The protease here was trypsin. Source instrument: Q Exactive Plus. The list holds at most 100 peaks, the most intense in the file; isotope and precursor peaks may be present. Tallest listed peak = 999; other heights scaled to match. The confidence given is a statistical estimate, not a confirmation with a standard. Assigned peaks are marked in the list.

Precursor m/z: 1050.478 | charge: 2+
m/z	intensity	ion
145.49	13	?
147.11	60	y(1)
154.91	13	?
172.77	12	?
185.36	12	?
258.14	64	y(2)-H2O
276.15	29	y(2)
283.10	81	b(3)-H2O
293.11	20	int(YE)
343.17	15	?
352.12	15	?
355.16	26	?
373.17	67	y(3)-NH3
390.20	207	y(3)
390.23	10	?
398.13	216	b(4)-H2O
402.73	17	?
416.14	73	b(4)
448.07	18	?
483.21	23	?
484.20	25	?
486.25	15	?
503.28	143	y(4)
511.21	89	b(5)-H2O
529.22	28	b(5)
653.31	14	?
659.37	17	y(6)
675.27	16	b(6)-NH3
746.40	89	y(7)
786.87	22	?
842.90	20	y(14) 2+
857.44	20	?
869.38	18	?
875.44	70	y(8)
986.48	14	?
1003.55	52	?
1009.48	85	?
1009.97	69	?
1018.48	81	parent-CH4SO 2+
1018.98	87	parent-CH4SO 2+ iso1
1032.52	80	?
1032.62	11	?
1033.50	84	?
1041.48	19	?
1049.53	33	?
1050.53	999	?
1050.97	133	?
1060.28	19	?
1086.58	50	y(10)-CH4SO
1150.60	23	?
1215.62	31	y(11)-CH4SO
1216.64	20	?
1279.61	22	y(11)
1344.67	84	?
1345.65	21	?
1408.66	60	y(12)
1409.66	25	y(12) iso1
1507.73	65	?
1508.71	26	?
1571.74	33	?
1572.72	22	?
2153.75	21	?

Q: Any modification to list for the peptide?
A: Yes - oxidation on M9.

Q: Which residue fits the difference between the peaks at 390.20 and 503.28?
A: The gap amounts to 113.08; the matching residue is leucine or isoleucine (L/I) at residue mass 113.08.

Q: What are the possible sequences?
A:
  EGNDLYEEM(+15.99)KESGVINEK | secure, 99%

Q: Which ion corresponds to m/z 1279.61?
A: Peak m/z 1279.61 -> y(11): the last 11 residues (EMKESGVINEK), charge 1+.